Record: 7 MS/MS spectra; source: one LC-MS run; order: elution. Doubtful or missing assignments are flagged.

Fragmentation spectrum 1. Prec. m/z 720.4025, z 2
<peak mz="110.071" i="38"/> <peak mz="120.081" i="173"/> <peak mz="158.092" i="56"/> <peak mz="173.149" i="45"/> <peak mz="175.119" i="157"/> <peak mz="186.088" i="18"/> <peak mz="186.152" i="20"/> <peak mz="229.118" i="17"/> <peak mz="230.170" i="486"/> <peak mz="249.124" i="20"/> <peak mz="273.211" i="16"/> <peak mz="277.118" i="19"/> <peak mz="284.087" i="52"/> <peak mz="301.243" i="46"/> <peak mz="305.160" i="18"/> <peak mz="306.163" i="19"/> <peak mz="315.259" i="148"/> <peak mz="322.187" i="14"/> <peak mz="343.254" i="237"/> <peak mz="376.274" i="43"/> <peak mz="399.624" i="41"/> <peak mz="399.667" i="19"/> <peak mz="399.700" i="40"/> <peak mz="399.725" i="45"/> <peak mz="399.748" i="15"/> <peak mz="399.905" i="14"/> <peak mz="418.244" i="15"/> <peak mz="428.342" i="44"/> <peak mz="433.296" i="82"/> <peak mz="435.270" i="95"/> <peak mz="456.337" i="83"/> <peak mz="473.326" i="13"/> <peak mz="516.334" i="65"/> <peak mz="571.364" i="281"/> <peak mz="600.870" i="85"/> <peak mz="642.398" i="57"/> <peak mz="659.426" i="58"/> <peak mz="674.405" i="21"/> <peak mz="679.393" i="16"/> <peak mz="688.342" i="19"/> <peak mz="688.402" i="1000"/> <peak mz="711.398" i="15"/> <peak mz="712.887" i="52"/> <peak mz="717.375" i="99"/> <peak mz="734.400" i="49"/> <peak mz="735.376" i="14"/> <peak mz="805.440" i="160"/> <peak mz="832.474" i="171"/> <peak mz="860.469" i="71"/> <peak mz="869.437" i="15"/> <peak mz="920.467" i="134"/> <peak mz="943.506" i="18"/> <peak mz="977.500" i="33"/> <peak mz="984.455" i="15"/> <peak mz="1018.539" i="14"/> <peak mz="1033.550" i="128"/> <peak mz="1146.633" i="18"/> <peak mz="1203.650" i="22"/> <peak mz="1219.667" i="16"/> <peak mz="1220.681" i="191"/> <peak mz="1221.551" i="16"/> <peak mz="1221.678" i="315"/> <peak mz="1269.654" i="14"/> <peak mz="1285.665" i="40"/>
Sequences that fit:
1. (+229.16)-LIDAW(+31.99)M(+15.99)GK(+229.16)	very likely
Modifications: a TMT 6/10/11-plex tag on the N-terminus, dioxidation on W5, oxidation on M6 and a TMT 6/10/11-plex tag on K8
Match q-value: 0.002
Matched peaks:
688.402: parent-CH4SO(2+)
230.170: cleaved tag
571.364: b3
343.254: b1
832.474: a5
805.440: y5-CH4SO
315.259: a1
920.467: y6-CH4SO
1033.550: y7-CH4SO
456.337: b2
433.296: y2
860.469: b5
516.334: y3-CH4SO
642.398: b4
734.400: y4-CH4SO
428.342: a2
376.274: y1
399.700: y4(2+)
943.506: b6-CH4SO
984.455: y6
711.398: parent-H2O(2+)
869.437: y5

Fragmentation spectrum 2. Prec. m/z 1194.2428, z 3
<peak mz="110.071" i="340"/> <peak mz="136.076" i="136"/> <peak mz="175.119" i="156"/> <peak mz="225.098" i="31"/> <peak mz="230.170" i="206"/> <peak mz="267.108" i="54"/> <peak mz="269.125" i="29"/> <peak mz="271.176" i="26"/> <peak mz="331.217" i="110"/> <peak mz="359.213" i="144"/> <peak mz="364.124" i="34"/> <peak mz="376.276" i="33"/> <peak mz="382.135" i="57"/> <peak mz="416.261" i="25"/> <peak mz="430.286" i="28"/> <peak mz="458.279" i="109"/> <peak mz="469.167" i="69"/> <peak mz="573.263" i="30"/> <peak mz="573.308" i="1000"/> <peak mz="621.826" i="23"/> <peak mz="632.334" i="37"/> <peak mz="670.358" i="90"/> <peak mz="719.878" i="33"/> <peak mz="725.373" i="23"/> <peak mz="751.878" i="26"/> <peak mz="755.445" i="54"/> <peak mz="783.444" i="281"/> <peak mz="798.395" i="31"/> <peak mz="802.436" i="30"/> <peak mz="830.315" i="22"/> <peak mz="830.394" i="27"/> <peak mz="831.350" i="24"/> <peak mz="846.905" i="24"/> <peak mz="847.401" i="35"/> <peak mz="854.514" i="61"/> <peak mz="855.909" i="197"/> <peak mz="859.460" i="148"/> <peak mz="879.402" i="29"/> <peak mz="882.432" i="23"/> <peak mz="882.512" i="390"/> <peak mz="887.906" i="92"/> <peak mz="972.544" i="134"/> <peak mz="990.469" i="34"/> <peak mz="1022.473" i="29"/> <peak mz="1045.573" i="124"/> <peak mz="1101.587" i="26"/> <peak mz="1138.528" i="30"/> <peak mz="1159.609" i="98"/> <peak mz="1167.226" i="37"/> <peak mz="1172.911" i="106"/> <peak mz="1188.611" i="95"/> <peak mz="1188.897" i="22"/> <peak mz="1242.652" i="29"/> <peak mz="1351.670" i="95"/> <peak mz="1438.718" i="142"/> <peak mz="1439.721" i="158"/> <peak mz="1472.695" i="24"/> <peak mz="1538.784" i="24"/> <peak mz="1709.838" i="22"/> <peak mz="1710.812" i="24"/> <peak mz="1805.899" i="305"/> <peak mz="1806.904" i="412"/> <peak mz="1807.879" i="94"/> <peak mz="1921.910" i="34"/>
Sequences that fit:
1. (+229.16)-EVDPLVYNM(+15.99)SHEDPGNVSYSEIGGLSEQIR with an M+1 precursor	toss-up
2. (+229.16)-EVDPLVYNM(+15.99)SHEDPGN(+0.98)VSYSEIGGLSEQIR	long shot
3. (+229.16)-EVDPLVYNMSH(+15.99)EDPGN(+0.98)VSYSEIGGLSEQIR	long shot
Matched peaks (best match):
573.308: b3
1806.904: y17 iso1
882.512: b6
110.071: imm H
1805.899: y17
783.444: b5
230.170: cleaved tag
1439.721: y13 iso1
175.119: y1
859.460: y8
359.213: b1
1438.718: y13
136.076: imm Y
972.544: y9
1045.573: b7
331.217: a1
458.279: b2
1159.609: b8
1188.611: y11
1351.670: y12
887.906: b13(2+)
670.358: b4
469.167: int. SHED
854.514: a6
382.135: int. HED
755.445: a5
267.108: int. HE
632.334: y5
364.124: int. HED-H2O
225.098: int. SH
802.436: y7
1242.652: b9-CH4SO
879.402: b13-NH3(2+)
269.125: int. PGN
430.286: a2
830.394: b12(2+)
271.176: y2-NH3
1101.587: y10
416.261: y3
1710.812: b13-CH4SO

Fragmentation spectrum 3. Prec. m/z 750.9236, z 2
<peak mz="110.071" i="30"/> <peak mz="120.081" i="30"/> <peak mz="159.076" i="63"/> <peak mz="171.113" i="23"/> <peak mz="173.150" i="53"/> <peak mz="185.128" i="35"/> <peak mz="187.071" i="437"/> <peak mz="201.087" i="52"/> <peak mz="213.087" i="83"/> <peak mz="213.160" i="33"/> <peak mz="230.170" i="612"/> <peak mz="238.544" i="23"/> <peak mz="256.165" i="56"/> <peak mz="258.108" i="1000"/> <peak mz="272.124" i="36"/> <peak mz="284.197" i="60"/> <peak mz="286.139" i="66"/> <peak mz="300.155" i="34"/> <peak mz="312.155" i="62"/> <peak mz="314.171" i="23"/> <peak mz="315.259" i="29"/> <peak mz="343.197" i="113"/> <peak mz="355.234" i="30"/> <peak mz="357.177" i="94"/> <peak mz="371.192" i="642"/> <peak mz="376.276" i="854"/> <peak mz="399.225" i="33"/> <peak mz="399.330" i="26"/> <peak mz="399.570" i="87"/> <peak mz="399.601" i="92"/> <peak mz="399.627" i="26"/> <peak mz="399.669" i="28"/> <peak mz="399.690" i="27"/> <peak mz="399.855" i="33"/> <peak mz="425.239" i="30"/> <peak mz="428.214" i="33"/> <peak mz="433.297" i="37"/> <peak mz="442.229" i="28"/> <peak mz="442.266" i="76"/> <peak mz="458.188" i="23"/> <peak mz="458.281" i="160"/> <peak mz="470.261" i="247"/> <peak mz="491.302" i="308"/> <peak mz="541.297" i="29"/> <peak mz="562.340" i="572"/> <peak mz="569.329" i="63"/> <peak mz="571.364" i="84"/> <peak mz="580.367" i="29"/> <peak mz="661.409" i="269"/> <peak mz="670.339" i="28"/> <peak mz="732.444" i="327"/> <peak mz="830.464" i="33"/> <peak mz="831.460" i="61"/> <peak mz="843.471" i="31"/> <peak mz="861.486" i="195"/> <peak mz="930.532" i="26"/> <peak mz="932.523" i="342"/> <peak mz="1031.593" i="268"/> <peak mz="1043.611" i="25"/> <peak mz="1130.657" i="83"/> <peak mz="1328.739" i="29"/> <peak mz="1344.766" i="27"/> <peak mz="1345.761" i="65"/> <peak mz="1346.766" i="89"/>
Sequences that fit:
1. DAALVVAEAVADK(+229.16)	very likely
Modifications: a TMT 6/10/11-plex tag on K13
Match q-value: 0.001
Matched peaks:
258.108: b3
376.276: y1
371.192: b4
230.170: cleaved tag
562.340: y3
187.071: b2
932.523: y7
732.444: y5
491.302: y2
661.409: y4
1031.593: y8
470.261: b5
861.486: y6
343.197: a4
357.177: int. AVAD
1130.657: y9
442.266: a5
286.139: int. VAD
159.076: a2
569.329: b6
284.197: int. ALV
256.165: int. AAL
201.087: int. AE
272.124: int. AEA
185.128: int. AL
300.155: int. VAE
399.225: int. VVAE
213.160: int. LV
843.471: y6-H2O
355.234: int. AALV
171.113: int. VA

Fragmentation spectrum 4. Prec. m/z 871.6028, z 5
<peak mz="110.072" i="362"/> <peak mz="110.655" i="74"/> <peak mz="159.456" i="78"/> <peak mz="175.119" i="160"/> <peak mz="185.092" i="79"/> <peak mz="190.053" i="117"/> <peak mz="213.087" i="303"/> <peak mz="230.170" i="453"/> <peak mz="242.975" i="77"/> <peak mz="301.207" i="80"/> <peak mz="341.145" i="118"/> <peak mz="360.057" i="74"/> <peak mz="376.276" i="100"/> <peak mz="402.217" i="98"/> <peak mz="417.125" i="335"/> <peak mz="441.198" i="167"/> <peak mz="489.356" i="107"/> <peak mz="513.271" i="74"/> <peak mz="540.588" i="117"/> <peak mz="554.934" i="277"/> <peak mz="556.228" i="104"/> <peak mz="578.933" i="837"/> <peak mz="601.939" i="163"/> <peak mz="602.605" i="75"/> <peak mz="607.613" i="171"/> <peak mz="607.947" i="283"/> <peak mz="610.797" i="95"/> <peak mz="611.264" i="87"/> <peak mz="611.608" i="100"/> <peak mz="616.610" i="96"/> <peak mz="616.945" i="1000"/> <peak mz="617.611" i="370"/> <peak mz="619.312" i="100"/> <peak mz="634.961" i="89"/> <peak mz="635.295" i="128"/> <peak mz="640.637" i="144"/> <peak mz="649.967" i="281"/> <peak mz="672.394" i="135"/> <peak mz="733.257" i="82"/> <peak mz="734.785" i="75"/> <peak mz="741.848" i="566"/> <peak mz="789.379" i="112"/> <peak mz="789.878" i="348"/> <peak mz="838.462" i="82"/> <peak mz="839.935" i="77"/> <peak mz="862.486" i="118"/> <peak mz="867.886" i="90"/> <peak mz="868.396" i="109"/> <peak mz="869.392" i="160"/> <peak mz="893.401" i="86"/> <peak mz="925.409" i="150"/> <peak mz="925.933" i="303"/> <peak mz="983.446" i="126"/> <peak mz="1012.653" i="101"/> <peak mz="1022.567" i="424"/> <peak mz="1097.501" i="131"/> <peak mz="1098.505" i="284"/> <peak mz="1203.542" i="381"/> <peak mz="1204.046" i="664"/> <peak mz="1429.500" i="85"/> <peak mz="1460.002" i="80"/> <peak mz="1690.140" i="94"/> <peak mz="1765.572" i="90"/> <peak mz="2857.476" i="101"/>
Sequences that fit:
1. (+229.16)-GDAC(+57.02)K(+229.16)DDFDHDNVPDIDDIC(+57.02)PENVDISETDFRR with an M+1 precursor	likely
2. (+229.16)-GDAC(+57.02)K(+229.16)DDFDHDN(+0.98)VPDIDDIC(+57.02)PENVDISETDFRR	long shot
Deamidation and a 13C precursor both add about 1 Da.
Matched peaks (best match):
616.945: b12(3+)
578.933: b11(3+)
1204.046: y20(2+) iso1
741.848: b9(2+)
230.170: cleaved tag
1203.542: y20(2+)
110.072: imm H
789.878: y13(2+) iso1
213.087: int. PD
925.933: y15(2+)
649.967: b13(3+)
441.198: int. PDID
175.119: y1
869.392: y14(2+)
1097.501: y18(2+)
983.446: y16(2+)
341.145: int. PEN
540.588: b10(3+)
789.379: y13(2+)
868.396: b11(2+) iso1
619.312: y10(2+)
402.217: b2
610.797: b7(2+)
867.886: b11(2+)
893.401: y7-NH3
185.092: int. PD-CO

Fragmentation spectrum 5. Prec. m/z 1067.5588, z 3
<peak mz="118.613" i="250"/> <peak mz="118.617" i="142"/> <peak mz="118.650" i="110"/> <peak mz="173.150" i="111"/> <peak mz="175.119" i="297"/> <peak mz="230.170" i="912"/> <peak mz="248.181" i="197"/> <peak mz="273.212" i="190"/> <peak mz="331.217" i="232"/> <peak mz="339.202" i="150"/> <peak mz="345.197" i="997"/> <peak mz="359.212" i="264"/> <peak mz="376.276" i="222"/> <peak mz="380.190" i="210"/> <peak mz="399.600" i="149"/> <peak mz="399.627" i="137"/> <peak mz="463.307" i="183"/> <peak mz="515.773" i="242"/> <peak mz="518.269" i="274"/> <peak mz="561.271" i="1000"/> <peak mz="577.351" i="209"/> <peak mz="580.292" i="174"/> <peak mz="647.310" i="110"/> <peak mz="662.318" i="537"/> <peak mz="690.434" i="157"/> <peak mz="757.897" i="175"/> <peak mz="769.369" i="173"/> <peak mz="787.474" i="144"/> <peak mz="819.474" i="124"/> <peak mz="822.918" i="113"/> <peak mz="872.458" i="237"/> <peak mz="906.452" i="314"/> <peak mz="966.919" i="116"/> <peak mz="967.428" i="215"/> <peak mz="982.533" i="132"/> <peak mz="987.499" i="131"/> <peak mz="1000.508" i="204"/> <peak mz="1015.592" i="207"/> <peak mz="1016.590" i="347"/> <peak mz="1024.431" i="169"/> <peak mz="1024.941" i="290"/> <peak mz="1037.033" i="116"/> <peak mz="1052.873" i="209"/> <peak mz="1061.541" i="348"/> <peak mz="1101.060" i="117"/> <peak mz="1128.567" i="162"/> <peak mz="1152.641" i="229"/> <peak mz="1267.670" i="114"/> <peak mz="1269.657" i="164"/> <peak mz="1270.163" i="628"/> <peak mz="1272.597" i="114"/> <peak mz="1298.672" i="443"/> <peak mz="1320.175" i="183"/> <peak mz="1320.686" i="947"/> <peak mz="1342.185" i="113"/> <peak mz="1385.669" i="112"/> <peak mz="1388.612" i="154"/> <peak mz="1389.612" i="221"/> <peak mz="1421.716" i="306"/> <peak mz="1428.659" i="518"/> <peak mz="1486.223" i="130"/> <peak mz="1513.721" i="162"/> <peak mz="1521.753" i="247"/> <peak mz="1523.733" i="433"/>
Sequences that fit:
1. (+229.16)-ESDTPLQQVSIEEILEEQ(+0.98)RVEQQSR	likely
2. (+229.16)-ESDTPLQQVSIEEILEEQRVEQQSR with an M+1 precursor	long shot
Deamidation and a 13C precursor both add about 1 Da.
Matched peaks (best match):
561.271: b3
1320.686: y22(2+)
230.170: cleaved tag
1270.163: y21(2+)
662.318: b4
1061.541: parent-H2O(3+)
1421.716: y24(2+)
175.119: y1
518.269: y4
359.212: b1
872.458: b6
331.217: a1
1000.508: b7
1128.567: b8
339.202: int. PLQ
987.499: y16(2+)
1101.060: y18(2+)
1037.033: y17(2+)
1272.597: y10-NH3
1342.185: b21(2+)
822.918: y13(2+)
1385.669: y11-NH3
647.310: y5

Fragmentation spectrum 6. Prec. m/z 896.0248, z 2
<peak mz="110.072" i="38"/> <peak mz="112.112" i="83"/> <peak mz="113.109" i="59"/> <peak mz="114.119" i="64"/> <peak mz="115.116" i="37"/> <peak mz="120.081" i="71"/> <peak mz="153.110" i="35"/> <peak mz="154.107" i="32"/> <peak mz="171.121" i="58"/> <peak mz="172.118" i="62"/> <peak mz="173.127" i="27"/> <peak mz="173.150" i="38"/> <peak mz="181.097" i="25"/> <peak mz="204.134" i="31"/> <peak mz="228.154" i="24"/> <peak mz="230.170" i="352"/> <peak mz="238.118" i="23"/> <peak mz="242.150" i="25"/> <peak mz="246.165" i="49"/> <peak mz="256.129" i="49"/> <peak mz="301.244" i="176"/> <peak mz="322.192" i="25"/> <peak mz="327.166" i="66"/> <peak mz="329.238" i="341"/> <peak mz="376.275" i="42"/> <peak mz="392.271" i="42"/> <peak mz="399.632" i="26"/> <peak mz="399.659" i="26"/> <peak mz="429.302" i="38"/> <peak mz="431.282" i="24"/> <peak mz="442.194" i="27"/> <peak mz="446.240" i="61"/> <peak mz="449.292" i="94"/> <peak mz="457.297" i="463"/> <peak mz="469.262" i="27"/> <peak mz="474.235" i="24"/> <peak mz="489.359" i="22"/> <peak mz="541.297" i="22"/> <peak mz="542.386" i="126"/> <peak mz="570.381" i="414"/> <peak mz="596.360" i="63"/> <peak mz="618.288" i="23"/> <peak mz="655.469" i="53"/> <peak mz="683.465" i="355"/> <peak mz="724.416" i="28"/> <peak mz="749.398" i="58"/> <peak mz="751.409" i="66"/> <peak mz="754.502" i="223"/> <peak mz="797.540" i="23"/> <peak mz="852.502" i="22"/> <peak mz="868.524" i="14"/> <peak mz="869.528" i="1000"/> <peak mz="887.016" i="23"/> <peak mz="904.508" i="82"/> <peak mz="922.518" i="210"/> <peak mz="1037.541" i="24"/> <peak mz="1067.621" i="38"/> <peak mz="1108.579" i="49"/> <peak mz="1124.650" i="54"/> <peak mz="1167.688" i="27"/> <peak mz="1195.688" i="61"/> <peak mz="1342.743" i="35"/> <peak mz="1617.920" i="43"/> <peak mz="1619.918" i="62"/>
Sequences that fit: unassigned

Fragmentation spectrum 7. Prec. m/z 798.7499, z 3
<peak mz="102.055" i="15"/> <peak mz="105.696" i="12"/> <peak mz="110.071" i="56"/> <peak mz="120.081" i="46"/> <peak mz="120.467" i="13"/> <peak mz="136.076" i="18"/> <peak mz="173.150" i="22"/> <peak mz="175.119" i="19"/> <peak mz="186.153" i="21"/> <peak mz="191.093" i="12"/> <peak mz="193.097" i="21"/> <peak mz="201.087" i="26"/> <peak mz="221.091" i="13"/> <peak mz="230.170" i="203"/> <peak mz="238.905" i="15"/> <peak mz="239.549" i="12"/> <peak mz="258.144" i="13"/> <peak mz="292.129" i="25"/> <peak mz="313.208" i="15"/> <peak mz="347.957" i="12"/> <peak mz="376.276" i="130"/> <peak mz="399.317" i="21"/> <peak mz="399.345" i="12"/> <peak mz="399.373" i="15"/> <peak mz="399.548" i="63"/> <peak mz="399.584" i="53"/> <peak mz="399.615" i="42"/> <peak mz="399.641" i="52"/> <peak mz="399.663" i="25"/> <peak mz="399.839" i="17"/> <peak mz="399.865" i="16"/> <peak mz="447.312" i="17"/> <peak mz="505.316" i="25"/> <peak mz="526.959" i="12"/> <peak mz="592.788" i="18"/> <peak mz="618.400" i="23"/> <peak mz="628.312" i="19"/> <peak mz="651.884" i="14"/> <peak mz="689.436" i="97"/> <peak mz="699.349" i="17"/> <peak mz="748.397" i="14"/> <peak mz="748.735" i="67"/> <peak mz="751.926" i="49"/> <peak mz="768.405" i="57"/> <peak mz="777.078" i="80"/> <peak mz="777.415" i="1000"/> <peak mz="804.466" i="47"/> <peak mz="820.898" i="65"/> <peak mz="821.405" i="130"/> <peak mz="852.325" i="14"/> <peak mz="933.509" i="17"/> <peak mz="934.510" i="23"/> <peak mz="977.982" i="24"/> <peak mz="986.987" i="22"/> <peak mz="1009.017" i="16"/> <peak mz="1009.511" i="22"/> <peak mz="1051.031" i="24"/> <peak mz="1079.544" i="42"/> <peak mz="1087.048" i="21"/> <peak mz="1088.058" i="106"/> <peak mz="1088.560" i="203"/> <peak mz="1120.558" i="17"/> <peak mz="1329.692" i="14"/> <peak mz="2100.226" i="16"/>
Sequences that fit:
1. (+229.16)-M(+15.99)GEEAEAERLVEDALEK(+229.16) with an M+1 precursor	very likely
Modifications: a TMT 6/10/11-plex tag on the N-terminus, oxidation on M1 and a TMT 6/10/11-plex tag on K17
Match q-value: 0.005
Matched peaks:
777.415: parent-CH4SO(3+) iso1
230.170: cleaved tag
376.276: y1
689.436: y4
777.078: parent-CH4SO(3+)
804.466: y5
505.316: y2
618.400: y3
934.510: y6 iso1
1009.511: y16(2+) iso1
628.312: b4-CH4SO
933.509: y6
699.349: b5-CH4SO
1009.017: y16(2+)
102.055: imm E

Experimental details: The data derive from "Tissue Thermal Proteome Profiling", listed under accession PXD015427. Source organism: Rattus norvegicus. Cleavage enzyme: trypsin. Instrument: Q Exactive (fragmentation by HCD).